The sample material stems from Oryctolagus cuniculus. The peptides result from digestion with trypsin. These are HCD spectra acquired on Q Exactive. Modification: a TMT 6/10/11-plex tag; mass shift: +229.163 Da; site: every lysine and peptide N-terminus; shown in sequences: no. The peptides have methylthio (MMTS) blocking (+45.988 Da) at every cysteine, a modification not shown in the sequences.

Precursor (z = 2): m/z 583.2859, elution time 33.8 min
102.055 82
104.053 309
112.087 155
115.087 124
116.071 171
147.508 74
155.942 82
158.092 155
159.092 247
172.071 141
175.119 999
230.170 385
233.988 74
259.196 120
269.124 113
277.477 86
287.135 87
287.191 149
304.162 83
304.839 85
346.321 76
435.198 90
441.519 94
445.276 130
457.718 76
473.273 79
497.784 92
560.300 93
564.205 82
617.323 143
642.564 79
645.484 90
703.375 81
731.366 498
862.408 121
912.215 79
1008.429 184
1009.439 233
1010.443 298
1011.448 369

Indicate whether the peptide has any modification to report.
No modifications to list.

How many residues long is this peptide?
Number of residues: 8.

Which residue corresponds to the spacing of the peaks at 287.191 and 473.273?
Gap 186.082: tryptophan (W), residue mass 186.079.

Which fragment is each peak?
immonium E = 102.055; immonium M = 104.053; immonium R-NH3 = 112.087; y1-NH3 = 158.092; immonium W = 159.092; internal-GN = 172.071; y1 = 175.119; intact tag = 230.170; a1 = 259.196; y2-NH3 = 287.135; b1 = 287.191; y2 = 304.162; y3 = 435.198; a2 = 445.276; b2 = 473.273; b3 = 560.300; b4 = 617.323; a5 = 703.375; b5 = 731.366; b6 = 862.408

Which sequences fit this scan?
GWSGNMER [high]

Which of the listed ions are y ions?
y1, y2 and y3.

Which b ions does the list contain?
b1, b2, b3, b4, b5 and b6.

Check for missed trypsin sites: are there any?
Missed sites: 0.

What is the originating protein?
Endoplasmin (HSP90B1, O18750), residues 653 to 660.